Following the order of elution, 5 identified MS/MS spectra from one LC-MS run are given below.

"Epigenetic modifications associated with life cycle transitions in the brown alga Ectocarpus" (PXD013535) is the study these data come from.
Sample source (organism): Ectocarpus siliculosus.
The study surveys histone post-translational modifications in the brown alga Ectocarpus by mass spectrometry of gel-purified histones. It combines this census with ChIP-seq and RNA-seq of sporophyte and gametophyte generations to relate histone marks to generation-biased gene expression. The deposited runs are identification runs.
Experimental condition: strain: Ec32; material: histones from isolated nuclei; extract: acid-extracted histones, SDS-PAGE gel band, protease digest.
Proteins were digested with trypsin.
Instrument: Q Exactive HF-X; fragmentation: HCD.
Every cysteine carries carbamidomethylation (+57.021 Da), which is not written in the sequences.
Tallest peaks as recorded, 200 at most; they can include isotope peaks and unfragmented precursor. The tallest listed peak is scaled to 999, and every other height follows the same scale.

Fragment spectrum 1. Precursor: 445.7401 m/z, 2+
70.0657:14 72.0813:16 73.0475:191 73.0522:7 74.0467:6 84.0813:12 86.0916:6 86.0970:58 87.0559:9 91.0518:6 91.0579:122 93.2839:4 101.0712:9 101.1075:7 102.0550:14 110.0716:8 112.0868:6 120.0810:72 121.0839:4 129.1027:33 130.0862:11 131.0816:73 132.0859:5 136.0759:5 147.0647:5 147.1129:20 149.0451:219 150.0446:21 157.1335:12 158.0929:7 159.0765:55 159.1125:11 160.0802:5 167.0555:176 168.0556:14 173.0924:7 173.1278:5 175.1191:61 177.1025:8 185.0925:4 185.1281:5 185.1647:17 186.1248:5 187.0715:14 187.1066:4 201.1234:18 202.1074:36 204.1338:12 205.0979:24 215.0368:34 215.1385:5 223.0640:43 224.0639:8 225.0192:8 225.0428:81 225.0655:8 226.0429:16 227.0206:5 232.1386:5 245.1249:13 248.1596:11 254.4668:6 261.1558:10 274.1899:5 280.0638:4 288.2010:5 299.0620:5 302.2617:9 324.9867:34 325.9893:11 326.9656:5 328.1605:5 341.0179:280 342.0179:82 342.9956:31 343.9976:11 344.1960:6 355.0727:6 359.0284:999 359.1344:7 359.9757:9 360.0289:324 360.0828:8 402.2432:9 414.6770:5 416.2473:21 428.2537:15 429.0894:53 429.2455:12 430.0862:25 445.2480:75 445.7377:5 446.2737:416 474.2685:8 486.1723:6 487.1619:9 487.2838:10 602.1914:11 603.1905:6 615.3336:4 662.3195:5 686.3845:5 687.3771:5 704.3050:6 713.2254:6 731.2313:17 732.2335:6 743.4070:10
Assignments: 120.0810 is F immonium, 129.1027 is y1-H2O+, 205.0979 is b2+, 416.2473 is y4+, 147.1129 is y1+, 70.0657 is P immonium, 84.0813 is K-NH3 immonium, 130.0862 is y1-NH3+, 248.1596 is y2+, 487.2838 is y5+, 743.4070 is y8+, 101.0712 is Q immonium, 177.1025 is a2+, 101.1075 is K immonium, 686.3845 is y7+, 445.7377 is parent++, 121.0839 is F immonium 13C, 615.3336 is y6+
Potential peptides:
* FGAQAPATK, probable, 90%
PTMs: none
Bonds covered: 7 of 8
Precursor neutral mass: 889.466 Da

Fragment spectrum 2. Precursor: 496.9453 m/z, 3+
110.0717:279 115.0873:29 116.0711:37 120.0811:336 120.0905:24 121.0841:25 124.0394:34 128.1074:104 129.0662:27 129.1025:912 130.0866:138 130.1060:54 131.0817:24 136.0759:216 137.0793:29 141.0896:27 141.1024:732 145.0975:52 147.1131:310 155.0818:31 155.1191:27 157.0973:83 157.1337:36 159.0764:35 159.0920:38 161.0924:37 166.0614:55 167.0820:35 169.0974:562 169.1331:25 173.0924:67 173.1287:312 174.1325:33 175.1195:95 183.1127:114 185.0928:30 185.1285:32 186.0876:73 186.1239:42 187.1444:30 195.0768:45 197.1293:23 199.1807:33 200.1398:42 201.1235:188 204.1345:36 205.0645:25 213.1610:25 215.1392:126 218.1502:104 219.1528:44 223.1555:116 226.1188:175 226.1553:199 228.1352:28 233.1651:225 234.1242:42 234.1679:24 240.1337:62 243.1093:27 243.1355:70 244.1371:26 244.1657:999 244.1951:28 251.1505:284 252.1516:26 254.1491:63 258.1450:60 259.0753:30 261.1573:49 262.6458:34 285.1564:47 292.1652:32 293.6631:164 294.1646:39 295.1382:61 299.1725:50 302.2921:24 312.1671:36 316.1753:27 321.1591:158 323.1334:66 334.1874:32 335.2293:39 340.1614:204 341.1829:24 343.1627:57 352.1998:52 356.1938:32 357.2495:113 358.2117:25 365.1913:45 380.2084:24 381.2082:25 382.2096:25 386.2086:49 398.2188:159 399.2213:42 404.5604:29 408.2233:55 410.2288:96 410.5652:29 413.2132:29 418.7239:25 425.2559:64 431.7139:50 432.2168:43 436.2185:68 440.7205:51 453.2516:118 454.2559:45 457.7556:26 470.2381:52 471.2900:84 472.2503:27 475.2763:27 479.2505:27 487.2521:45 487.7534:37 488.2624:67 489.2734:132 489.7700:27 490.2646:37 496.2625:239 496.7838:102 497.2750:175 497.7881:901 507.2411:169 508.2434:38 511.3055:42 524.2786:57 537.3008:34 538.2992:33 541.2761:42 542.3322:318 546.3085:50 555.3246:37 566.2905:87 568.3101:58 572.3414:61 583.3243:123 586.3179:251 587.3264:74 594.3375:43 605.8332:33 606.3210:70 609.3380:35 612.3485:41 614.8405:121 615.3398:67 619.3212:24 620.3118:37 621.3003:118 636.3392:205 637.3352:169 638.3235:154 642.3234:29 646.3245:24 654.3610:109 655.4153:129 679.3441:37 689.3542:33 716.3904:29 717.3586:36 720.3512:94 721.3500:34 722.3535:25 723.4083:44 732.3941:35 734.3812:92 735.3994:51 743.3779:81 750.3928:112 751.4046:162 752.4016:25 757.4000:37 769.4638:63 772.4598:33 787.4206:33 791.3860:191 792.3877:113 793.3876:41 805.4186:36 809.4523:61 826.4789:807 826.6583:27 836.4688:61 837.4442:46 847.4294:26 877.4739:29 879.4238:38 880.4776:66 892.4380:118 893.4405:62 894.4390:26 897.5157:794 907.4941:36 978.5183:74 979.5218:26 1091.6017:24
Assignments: 244.1657 is y2+, 129.1025 is y1-H2O+, 120.0811 is F immonium, 147.1131 is y1+, 110.0717 is H immonium, 586.3179 is y6+, 233.1651 is a2+, 136.0759 is Y immonium, 226.1553 is y2-H2O+, 293.6631 is y6++, 398.2188 is b3+, 130.0866 is y1-NH3+, 489.2734 is y5+, 614.8405 is y11++, 410.2288 is y11+++, 978.5183 is y9+, 587.3264 is y6+ 13C, 606.3210 is y11-NH3++, 615.3398 is y11++ 13C, 568.3101 is y6-H2O+, 343.1627 is internal PSGT, 130.1060 is y1-H2O+ 13C, 352.1998 is internal HLT, 546.3085 is y10++, 261.1573 is b2+, 594.3375 is b5-H2O+, 511.3055 is b4+, 399.2213 is b3+ 13C, 612.3485 is b5+, 294.1646 is y6++ 13C, 490.2646 is internal TYKP, 757.4000 is b6-H2O+, 537.3008 is y10-H2O++, 605.8332 is y11-H2O++, 334.1874 is internal HLT-H2O, 137.0793 is Y immonium 13C, 410.5652 is y11+++ 13C, 877.4739 is y8+, 979.5218 is y9+ 13C, 121.0841 is F immonium 13C, 380.2084 is b3-H2O+, 234.1679 is a2+ 13C, 1091.6017 is y10+
Potential peptides:
* FIHLTYKPSGTPK, confident, 99%
PTMs: none
Bonds covered: 8 of 12
Precursor neutral mass: 1487.814 Da

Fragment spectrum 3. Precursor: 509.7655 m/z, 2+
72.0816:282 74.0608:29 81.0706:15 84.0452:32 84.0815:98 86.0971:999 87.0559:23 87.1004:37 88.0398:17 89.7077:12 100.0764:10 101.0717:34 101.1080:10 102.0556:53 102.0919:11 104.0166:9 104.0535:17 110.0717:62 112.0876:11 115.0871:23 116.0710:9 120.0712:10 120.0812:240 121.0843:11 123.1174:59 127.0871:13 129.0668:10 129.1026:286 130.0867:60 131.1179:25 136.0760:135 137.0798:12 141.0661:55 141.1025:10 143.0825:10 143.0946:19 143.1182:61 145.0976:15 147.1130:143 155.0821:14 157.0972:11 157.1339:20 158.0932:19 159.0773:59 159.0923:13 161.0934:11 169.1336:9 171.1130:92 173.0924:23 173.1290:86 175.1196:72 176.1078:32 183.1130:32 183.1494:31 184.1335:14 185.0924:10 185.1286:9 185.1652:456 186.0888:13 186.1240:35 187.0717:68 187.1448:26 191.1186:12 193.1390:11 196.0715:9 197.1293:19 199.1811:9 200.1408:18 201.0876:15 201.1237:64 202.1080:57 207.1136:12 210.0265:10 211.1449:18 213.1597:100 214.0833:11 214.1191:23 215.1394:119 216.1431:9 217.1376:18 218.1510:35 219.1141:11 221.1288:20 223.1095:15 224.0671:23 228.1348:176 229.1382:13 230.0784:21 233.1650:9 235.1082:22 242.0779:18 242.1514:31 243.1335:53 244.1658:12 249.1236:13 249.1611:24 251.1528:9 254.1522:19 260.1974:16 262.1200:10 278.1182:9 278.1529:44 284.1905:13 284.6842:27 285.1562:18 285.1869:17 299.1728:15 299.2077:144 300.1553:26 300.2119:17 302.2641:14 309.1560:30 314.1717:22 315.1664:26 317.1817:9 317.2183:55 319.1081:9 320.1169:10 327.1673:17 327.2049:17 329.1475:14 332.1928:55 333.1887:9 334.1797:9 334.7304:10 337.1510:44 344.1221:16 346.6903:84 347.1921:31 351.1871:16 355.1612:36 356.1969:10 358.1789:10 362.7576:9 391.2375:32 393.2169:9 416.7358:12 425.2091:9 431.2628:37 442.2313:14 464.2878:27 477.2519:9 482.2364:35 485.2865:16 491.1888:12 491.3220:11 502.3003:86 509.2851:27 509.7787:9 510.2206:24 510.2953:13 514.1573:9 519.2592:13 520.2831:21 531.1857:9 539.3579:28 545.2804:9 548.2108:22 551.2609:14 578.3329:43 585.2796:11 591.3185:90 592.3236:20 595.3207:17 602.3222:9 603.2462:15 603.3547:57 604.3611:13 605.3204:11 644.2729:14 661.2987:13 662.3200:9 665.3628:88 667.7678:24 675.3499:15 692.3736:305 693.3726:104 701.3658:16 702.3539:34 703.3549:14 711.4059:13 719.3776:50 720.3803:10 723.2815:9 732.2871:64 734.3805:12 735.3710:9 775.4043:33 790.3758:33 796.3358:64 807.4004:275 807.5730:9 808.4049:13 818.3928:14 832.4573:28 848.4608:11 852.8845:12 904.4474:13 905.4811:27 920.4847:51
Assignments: 86.0971 is L/I immonium, 129.1026 is y1-H2O+, 147.1130 is y1+, 84.0815 is K-NH3 immonium, 591.3185 is y5+, 187.0717 is b2+, 130.0867 is y1-NH3+, 159.0773 is a2+, 102.0556 is E immonium, 719.3776 is y6+, 278.1529 is y2+, 87.1004 is L/I immonium 13C, 702.3539 is y6-NH3+, 101.0717 is Q immonium, 84.0452 is E-H2O immonium, 391.2375 is y3+, 832.4573 is y7+, 300.1553 is b3+, 314.1717 is internal AEL, 520.2831 is y4+, 592.3236 is y5+ 13C, 88.0398 is D immonium, 104.0535 is M immonium, 351.1871 is y6-H2O++, 701.3658 is y6-H2O+, 703.3549 is y6-NH3+ 13C, 329.1475 is internal QAE, 416.7358 is y7++, 101.1080 is K immonium, 720.3803 is y6+ 13C
Potential peptides:
* ADLQAELMK, confident, 99%
PTMs: none
Bonds covered: 7 of 8
Precursor neutral mass: 1017.516 Da
Probable second peptide in the scan: VINDNFGIK, charge 2, m/z 510.28; its peaks: 213.1597 is b2+, 260.1974 is y2+, 317.2183 is y3+, 327.2049 is b3+, 442.2313 is b4+, 464.2878 is y4+, 578.3329 is y5+, 807.4004 is y7+, 920.4847 is y8+

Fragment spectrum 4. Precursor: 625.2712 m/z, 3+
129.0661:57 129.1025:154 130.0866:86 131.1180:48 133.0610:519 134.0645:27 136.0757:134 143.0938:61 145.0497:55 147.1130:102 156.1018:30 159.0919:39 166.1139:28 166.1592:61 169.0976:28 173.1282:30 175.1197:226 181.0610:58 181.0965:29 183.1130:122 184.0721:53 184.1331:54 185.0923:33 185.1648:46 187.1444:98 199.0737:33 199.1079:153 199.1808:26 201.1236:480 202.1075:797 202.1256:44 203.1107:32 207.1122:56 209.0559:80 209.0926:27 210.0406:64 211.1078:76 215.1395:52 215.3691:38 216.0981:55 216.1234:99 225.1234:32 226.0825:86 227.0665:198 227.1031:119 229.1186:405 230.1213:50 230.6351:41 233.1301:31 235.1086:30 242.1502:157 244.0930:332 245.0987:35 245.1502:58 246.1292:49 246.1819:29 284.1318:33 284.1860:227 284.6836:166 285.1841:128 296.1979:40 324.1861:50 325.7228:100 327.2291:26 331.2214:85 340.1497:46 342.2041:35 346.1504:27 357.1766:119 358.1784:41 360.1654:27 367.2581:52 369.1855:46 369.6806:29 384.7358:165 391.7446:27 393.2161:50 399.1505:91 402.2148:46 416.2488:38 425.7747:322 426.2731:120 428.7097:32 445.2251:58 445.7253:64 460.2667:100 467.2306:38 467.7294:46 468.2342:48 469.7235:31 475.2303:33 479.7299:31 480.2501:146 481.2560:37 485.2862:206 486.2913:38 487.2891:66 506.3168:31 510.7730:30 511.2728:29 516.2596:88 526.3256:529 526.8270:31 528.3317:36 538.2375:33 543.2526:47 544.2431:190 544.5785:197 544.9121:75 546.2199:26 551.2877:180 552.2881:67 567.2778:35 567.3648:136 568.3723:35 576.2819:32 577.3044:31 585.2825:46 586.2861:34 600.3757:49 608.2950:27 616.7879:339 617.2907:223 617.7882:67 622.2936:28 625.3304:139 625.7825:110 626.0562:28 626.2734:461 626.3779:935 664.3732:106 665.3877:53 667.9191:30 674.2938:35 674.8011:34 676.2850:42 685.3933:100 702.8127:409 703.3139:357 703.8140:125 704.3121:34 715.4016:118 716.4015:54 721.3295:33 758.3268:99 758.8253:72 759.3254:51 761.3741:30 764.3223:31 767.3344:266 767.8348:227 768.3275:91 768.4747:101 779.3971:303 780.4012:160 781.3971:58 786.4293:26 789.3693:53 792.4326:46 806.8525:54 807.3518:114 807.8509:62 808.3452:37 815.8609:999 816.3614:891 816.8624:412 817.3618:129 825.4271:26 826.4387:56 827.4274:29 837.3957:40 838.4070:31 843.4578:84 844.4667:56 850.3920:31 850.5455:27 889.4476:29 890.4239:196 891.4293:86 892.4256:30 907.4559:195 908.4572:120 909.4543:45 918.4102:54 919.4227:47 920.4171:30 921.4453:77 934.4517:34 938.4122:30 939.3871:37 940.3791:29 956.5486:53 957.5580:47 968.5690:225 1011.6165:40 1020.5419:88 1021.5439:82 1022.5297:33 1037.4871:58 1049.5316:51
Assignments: 815.8609 is y13++, 816.3614 is y13++ 13C, 816.8624 is y13++ 13C2, 702.8127 is y11++, 703.3139 is y11++ 13C, 616.7879 is y9++, 244.0930 is b2+, 767.3344 is y12++, 767.8348 is y12++ 13C, 175.1197 is y1+, 617.2907 is y9++ 13C, 227.0665 is b2-NH3+, 544.5785 is y13+++ 13C, 544.2431 is y13+++, 136.0757 is Y immonium, 817.3618 is y13++ 13C3, 703.8140 is y11++ 13C2, 807.3518 is y13-NH3++, 460.2667 is y3+, 758.3268 is y12-H2O++, 399.1505 is internal PEGD, 226.0825 is b2-H2O+, 331.2214 is y2+, 544.9121 is y13+++ 13C2, 758.8253 is y12-H2O++ 13C, 617.7882 is y9++ 13C2, 807.8509 is y13-NH3++ 13C, 216.0981 is a2+, 806.8525 is y13-H2O++, 759.3254 is y12-H2O++ 13C2, 543.2526 is y8++, 230.6351 is y3++, 808.3452 is y13-NH3++ 13C2, 245.0987 is b2+ 13C, 704.3121 is y11++ 13C3, 721.3295 is y5-NH3+, 469.7235 is y7++, 369.6806 is y5++, 166.1139 is y2++, 546.2199 is internal PEGDF
Potential peptides:
* DQPEGDFFAEYDERR, confident, 99%
PTMs: none
Bonds covered: 10 of 14
Precursor neutral mass: 1872.792 Da
Probable second peptide in the scan: EVIQDLASM[+15.9949]VK, charge 2, m/z 624.83; its peaks: 147.1130 is y1+, 229.1186 is b2+, 246.1819 is y2+, 342.2041 is b3+, 393.2161 is y3+, 480.2501 is y4+, 551.2877 is y5+, 664.3732 is y6+, 779.3971 is y7+, 907.4559 is y8+, 1020.5419 is y9+

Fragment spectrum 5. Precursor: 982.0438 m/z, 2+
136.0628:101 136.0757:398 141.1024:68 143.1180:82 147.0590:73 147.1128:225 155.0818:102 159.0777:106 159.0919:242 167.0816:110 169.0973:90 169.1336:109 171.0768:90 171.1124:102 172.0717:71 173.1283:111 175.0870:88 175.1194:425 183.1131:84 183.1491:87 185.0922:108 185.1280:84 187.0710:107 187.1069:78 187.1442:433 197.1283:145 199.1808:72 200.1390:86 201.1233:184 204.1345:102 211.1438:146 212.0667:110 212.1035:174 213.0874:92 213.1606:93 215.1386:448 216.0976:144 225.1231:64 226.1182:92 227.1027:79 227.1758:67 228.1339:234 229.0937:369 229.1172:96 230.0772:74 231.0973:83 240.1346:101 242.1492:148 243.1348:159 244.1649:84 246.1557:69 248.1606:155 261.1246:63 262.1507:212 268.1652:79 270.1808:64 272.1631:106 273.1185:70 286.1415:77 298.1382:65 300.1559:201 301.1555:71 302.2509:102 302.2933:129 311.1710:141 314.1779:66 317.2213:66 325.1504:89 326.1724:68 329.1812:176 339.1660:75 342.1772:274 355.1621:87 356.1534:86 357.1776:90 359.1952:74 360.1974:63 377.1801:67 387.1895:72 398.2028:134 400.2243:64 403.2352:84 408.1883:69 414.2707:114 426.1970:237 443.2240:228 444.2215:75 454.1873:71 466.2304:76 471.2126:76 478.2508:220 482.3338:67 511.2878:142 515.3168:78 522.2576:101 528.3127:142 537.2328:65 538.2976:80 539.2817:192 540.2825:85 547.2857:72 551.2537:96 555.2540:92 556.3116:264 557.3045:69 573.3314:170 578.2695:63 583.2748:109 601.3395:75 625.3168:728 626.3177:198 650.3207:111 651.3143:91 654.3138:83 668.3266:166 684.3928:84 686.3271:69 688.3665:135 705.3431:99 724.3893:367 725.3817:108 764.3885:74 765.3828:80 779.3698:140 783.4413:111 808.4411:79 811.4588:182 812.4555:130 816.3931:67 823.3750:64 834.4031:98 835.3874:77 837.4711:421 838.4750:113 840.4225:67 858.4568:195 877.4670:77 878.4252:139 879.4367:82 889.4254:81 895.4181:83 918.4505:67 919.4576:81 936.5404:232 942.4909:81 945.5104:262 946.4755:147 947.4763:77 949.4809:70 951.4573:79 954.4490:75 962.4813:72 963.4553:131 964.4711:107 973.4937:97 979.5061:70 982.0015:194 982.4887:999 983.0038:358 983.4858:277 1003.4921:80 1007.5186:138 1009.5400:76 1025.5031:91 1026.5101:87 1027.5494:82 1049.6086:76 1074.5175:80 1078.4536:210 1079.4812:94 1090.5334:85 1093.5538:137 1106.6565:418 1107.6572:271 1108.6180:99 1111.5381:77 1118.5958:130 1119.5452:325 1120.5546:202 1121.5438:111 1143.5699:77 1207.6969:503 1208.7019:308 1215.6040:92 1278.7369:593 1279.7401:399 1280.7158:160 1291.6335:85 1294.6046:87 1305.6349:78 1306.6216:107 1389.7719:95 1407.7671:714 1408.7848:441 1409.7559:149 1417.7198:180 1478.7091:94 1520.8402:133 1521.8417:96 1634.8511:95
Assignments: 625.3168 is y5+, 1407.7671 is y13+, 1278.7369 is y12+, 1207.6969 is y11+, 215.1386 is b2+, 187.1442 is a2+, 837.4711 is y7+, 1106.6565 is y10+, 1279.7401 is y12+ 13C, 229.0937 is internal NN, 724.3893 is y6+, 1208.7019 is y11+ 13C, 342.1772 is internal LNN, 1107.6572 is y10+ 13C, 556.3116 is b5+, 426.1970 is b4-NH3+, 228.1339 is internal LN, 936.5404 is y8+, 443.2240 is b4+, 147.1128 is y1+, 478.2508 is y4+, 626.3177 is y5+ 13C, 539.2817 is b5-NH3+, 329.1812 is b3+, 668.3266 is b6-NH3+, 243.1348 is internal LE, 248.1606 is y2+, 197.1283 is b2-H2O+, 528.3127 is a5+, 311.1710 is b3-H2O+, 1520.8402 is y14+, 838.4750 is y7+ 13C, 159.0777 is internal TG, 171.1124 is internal GL, 1521.8417 is y14+ 13C, 1389.7719 is y13-H2O+, 213.1606 is internal LV, 213.0874 is internal TE-H2O, 357.1776 is internal NLE, 200.1390 is internal LN-CO, 540.2825 is b5-NH3+ 13C, 231.0973 is internal TE, 1027.5494 is b10+, 143.1180 is internal GL-CO, 538.2976 is b5-H2O+, 1049.6086 is y9+, 1009.5400 is b10-H2O+, 339.1660 is internal NLE-H2O, 359.1952 is y3-H2O+, 840.4225 is b8-NH3+, 270.1808 is internal GLV, 225.1231 is internal LE-H2O
Potential peptides:
* TLNNLEATGLVLVFTETK, confident, 99%
PTMs: none
Bonds covered: 15 of 17
Precursor neutral mass: 1962.073 Da